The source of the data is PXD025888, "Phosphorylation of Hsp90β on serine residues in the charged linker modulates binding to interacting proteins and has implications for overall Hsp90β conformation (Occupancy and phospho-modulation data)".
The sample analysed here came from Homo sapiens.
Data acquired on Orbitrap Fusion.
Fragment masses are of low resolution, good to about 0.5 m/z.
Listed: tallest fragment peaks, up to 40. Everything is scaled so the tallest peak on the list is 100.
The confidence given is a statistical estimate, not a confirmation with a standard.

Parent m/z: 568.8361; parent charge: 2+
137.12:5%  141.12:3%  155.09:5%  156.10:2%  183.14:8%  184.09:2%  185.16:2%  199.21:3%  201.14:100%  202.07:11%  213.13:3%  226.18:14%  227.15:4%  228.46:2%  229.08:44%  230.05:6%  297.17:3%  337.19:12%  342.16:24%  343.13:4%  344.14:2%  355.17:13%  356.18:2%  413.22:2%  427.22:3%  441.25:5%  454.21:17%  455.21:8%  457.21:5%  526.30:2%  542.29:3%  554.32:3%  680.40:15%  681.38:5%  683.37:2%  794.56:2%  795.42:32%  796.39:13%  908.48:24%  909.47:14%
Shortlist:
1) DLLDLLVEAK[Label:13C(6)15N(2)]	99%
Backbone bonds with an ion: 7 of 9 | Precursor neutral mass: 1135.658 Da | Residues the ladder does not order: D1-L2
Explained peaks: y1 at 155.09; y2 at 226.18; y3 at 355.17; y4 at 454.21; y6 at 680.40; y7 at 795.42; y8 at 908.48; b2 at 229.08; b3 at 342.16; b4 at 457.21; b6 at 683.37; y1-H2O at 137.12; y3-H2O at 337.19; a2 at 201.14; a5 at 542.29; y3 isotope at 356.18; y6 isotope at 681.38; y7 isotope at 796.39; y8 isotope at 909.47